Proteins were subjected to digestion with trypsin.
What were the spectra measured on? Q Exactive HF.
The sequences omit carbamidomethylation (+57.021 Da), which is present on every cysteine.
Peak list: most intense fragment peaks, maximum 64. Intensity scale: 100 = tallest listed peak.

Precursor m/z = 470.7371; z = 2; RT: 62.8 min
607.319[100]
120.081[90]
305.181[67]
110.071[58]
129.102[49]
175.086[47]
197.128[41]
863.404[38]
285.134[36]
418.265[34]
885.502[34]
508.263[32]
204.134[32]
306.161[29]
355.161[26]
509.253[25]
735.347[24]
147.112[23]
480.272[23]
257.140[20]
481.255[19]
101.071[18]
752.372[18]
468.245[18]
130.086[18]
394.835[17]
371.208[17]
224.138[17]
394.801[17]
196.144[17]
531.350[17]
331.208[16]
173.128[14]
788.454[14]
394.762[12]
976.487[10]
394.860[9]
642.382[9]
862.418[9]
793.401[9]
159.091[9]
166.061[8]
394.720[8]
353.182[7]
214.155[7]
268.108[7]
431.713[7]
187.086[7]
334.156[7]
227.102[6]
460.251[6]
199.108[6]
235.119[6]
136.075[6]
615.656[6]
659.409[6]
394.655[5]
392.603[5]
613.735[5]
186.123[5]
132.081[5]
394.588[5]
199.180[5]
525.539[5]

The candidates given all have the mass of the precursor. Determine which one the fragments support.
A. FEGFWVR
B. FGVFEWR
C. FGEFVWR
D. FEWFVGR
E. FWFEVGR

E, namely FWFEVGR.

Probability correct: 0.95
Peaks accounted for: 120.081: F immonium, 159.091: W immonium, 306.161: a2, 331.208: y3, 334.156: b2, 460.251: y4, 607.319: y5, 793.401: y6
Probable co-eluting peptide: QLFHPEQLITGK [z=3] - 147.112: y1, 204.134: y2, 305.181: y3, 418.265: y4, 531.350: y5, 659.409: y6, 752.372: b6, 788.454: y7, 885.502: y8